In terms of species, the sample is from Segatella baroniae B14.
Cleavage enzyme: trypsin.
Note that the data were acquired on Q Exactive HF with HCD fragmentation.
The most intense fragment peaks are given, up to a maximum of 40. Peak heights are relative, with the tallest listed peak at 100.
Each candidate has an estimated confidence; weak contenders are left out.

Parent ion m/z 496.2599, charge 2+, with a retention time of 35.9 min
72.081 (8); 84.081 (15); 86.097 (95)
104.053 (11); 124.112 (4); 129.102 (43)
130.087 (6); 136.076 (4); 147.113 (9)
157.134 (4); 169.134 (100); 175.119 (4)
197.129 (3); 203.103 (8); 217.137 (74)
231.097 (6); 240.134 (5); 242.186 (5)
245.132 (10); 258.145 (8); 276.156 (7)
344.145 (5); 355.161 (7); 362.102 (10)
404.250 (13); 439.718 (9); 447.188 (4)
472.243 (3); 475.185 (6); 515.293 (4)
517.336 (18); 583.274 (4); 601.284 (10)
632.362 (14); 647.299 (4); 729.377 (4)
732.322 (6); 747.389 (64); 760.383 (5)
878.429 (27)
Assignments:
| m/z | ion |
|---|---|
| 147.11 | y1 +K |
| 276.16 | y2 +E |
| 404.25 | y3 +K |
| 517.34 | y4 +L |
| 632.36 | y5 +D |
| 747.39 | y6 +D |
| 878.43 | y7 +M |
| 439.72 | y7^2 |
| 245.13 | b2 +LM |
| 475.19 | b4 +DD |
| 129.10 | y1-H2O |
| 130.09 | y1-NH3 |
| 258.15 | y2-H2O |
| 729.38 | y6-H2O |
| 217.14 | a2 |
| 447.19 | a4 |
| 242.19 | int LK |
| 344.15 | int DDL |
| 362.10 | int MDD |
| 472.24 | int DDLK |
| 84.08 | immonium K-NH3 |
| 86.10 | immonium L/I |
| 104.05 | immonium M |
Proposed peptide: LMDDLKEK
ID confidence: 99%
Modifications: none
Theoretical neutral mass: 990.5056 Da
Precursor mass error: -0.3 ppm
Source protein: Putative response regulator (PBR_0118, D8DXT5)
Protein positions: 24-31
Protein's organism: Segatella baroniae
Measured neutral mass: 990.505 Da
Order taken from the database: none